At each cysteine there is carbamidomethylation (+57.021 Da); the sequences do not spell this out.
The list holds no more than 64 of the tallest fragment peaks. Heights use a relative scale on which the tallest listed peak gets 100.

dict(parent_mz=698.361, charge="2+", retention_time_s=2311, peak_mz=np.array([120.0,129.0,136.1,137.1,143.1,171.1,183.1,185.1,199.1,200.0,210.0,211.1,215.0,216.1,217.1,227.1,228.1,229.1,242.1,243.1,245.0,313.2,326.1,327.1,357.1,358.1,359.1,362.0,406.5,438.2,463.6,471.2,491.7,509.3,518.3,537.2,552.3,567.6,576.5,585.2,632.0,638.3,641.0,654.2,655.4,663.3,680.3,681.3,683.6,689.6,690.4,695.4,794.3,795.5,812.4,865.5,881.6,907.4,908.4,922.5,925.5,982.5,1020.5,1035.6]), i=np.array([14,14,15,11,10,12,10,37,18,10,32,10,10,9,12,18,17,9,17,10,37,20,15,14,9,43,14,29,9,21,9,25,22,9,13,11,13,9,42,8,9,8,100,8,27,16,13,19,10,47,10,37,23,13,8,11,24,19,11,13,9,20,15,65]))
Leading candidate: DEILLMENSR(+10.01)R(+10.01)
Confidence: very strong
Modifications: a heavy SILAC label on R10 and a heavy SILAC label on R11
Chemical formula: C44[13C]12H98N10[15N]8O20S
Explained intensity: 44%
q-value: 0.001
From protein: Ribonucleoside-diphosphate reductase small chain 2 (RNR4, P49723)
Protein's organism: Saccharomyces cerevisiae
Neutral mass: 1394.707 Da
Residues whose order the peaks leave open: S9-R10
Peak identities: 185.1 y(1); 217.1 a(2); 227.1 b(2)-H2O; 245.0 b(2); 358.1 b(3); 359.1 b(3) 13C; 438.2 y(3); 471.2 b(4); 552.3 y(4); 576.5 y(9)++; 641.0 y(10)++; 663.3 y(5)-H2O; 681.3 y(5); 689.6 p-H2O++; 794.3 y(6)-H2O; 795.5 y(6)-H2O 13C; 812.4 y(6); 907.4 y(7)-H2O; 925.5 y(7); 1020.5 y(8)-H2O

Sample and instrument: The sample was prepared from Saccharomyces cerevisiae. The digestion used trypsin. Precursors were fragmented using HCD; instrument: Orbitrap Fusion. Fragment masses are of low resolution, good to about 0.5 m/z.